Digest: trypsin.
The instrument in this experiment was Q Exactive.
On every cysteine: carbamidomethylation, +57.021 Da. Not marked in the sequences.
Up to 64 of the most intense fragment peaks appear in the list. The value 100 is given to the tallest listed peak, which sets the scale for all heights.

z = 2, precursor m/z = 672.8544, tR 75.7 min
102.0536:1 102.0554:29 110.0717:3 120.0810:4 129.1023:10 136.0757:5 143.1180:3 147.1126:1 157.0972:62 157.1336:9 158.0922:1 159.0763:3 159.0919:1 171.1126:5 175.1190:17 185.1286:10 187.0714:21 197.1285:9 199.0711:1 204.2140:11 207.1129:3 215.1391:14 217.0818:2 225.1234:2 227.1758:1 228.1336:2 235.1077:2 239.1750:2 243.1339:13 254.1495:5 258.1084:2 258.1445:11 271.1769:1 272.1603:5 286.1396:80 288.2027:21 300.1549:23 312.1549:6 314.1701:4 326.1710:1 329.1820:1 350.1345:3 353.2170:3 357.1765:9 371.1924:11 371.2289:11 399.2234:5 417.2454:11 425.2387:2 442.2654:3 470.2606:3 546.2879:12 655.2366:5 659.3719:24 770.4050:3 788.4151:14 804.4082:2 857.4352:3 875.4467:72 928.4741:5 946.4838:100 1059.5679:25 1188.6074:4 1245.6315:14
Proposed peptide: VGEIASELEELR (confidence 0.99)
Modified residues: none; Precursor mass error: +0.7 ppm; Cleavages seen: 11 of 11; Measured neutral mass: 1343.694 Da; Order taken from the database: none
Fragment annotation:
102.0536 1 none
102.0554 29 imm. E
110.0717 3 none
120.0810 4 none
129.1023 10 a2
136.0757 5 none
143.1180 3 none
147.1126 1 none
157.0972 62 b2
157.1336 9 int(IA-CO)
158.0922 1 y1-NH3
159.0763 3 int(AS)
159.0919 1 none
171.1126 5 none
175.1190 17 y1
185.1286 10 int(IA)
187.0714 21 int(GE)
197.1285 9 none
199.0711 1 int(SE-H2O)
204.2140 11 none
207.1129 3 none
215.1391 14 int(EI-CO)
217.0818 2 int(SE)
225.1234 2 int(EI-H2O)
227.1758 1 none
228.1336 2 none
235.1077 2 none
239.1750 2 none
243.1339 13 int(EI)
254.1495 5 int(IAS-H2O)
258.1084 2 none
258.1445 11 a3
271.1769 1 y2-NH3
272.1603 5 int(IAS)
286.1396 80 b3
288.2027 21 y2
300.1549 23 int(GEI)
312.1549 6 none
314.1701 4 int(EIA)
326.1710 1 none
329.1820 1 none
350.1345 3 none
353.2170 3 none
357.1765 9 none
371.1924 11 int(GEIA)
371.2289 11 a4
399.2234 5 b4
417.2454 11 y3
425.2387 2 none
442.2654 3 a5
470.2606 3 b5
546.2879 12 y4
655.2366 5 none
659.3719 24 y5
770.4050 3 y6-H2O
788.4151 14 y6
804.4082 2 none
857.4352 3 y7-H2O
875.4467 72 y7
928.4741 5 none
946.4838 100 y8
1059.5679 25 y9
1188.6074 4 y10
1245.6315 14 y11